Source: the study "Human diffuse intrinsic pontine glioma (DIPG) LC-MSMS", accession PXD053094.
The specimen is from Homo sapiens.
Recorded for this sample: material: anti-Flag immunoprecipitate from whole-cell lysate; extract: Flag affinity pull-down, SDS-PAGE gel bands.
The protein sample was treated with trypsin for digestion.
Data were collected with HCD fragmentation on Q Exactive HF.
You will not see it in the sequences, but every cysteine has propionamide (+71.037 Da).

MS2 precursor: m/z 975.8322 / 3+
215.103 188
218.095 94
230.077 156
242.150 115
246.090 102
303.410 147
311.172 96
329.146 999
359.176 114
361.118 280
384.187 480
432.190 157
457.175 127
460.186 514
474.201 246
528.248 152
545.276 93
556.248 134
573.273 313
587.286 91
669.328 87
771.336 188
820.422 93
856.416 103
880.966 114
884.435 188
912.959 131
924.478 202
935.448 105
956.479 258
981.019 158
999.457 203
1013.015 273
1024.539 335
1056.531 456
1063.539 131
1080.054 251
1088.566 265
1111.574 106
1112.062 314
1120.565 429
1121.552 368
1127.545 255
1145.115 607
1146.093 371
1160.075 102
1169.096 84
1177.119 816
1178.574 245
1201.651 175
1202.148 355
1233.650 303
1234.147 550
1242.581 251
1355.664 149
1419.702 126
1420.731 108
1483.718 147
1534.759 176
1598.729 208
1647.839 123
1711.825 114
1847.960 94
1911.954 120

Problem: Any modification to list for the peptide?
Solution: Yes, record oxidation on M24.

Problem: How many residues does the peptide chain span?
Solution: Peptide length = 25 residues.

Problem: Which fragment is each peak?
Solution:
556.248	y4+
771.336	y6+
884.435	y7+
999.457	y8+
1127.545	y9+
1242.581	y10+
1355.664	y11+
1483.718	y12+
1598.729	y13+
1711.825	y14+
856.416	y14++
912.959	y15++
1911.954	y16+
956.479	y16++
1013.015	y17++
1056.531	y18++
1120.565	y19++
1177.119	y20++
1233.650	y21++
215.103	b2+
329.146	b3+
460.186	b4+
573.273	b5+
1178.574	y10-CH4SO+
1534.759	y13-CH4SO+
1647.839	y14-CH4SO+
880.966	y15-CH4SO++
1847.960	y16-CH4SO+
924.478	y16-CH4SO++
981.019	y17-CH4SO++
1024.539	y18-CH4SO++
1088.566	y19-CH4SO++
1111.574	y19-H2O++
1112.062	y19-NH3++
1145.115	y20-CH4SO++
1201.651	y21-CH4SO++
669.328	b6-NH3+
432.190	a4+
545.276	a5+
218.095	int(NM-CO)
230.077	int(DN)
242.150	int(IQ)
246.090	int(NM)
359.176	int(NMI)
361.118	int(DNM)
474.201	int(DNMI)
1202.148	y21-CH4SO++ M+1
1234.147	y21++ M+1

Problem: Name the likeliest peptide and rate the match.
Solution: VDNMIIQSISLLDQLDKDINTFSM[Oxidation]R (prob. 99%)

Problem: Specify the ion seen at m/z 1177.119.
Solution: m/z: 1177.119 | Ion: y20++ | Description: the last 20 residues (IQSISLLDQLDKDINTFSMR), charge 2+

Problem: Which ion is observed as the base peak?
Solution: m/z 329.146 is identified as b3+, representing the first 3 residues (VDN), charge 1+.

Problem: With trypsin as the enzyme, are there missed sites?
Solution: No cut occurred after K17, so the count is 1.

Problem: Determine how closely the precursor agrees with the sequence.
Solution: The mass error is +4.2 ppm, as the calculated m/z is 975.8281.